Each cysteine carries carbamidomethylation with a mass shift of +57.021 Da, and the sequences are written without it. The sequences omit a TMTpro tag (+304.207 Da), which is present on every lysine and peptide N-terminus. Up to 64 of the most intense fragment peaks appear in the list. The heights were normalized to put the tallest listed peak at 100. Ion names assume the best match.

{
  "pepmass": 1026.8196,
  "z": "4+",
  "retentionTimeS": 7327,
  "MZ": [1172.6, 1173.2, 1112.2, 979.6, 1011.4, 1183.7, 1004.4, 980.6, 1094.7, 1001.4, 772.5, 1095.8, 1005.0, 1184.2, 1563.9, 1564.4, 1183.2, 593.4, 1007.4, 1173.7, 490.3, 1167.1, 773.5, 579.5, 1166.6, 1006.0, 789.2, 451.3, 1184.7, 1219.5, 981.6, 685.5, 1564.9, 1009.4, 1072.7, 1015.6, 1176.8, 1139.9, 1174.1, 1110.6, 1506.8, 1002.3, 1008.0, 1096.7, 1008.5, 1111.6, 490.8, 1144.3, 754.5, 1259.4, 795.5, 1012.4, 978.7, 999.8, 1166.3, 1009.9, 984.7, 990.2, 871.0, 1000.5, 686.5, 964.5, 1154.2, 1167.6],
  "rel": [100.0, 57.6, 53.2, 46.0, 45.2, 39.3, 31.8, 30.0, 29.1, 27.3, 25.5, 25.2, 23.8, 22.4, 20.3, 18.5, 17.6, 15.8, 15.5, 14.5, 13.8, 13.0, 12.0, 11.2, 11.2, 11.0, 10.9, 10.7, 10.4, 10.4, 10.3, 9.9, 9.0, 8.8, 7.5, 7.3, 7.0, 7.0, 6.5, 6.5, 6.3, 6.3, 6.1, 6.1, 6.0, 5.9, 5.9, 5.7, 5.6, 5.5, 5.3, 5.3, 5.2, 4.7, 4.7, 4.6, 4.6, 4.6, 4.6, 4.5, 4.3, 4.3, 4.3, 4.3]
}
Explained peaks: [(451.3, "y1"), (579.5, "y3"), (795.5, "y5"), (979.6, "y7"), (490.3, "y7++"), (1004.4, "y24+++"), (685.5, "b4"), (772.5, "b5"), (1094.7, "b8"), (1183.2, "b17++"), (1176.8, "y10-H2O"), (1172.6, "y29-H2O+++"), (754.5, "b5-H2O"), (686.5, "b4 M+1"), (773.5, "b5 M+1"), (980.6, "y7 M+1"), (1095.8, "b8 M+1")]
Potential peptides: {"LGPISPPQPPSVSAWNKPLTSFGSAPSSEGAK": "90%"}
Chemical formula: C168[13C]21H298N40[15N]6O54; Monoisotopic mass: 4103.2513 Da; Mass error: -0.5 ppm; Cleavages seen: 8 of 31; Source protein: Protein PRRC2C (PRRC2C, Q9Y520); Protein's organism: Homo sapiens; Precursor neutral mass: 4103.249 Da

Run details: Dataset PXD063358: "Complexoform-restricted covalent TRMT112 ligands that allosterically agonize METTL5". Sample origin: Homo sapiens. Sample details: strain: Ramos; material: cells; extract: streptavidin enrichment of probe-labelled proteins (protein-directed ABPP); method: TMT multiplex, MS3, Orbitrap; multiplexed conditions: DMSO or competitors FWG-1A, FWG-1B, FWG-2A, FWG-2B (50 µM, 3 h) followed by alkyne probes FWG-3A, FWG-3B, FWG-4A, FWG-4B (10 µM, 1 h); fraction: 01. Protease used: trypsin. Peptide fragmentation: CID. Fragment m/z values are accurate only to about 0.5.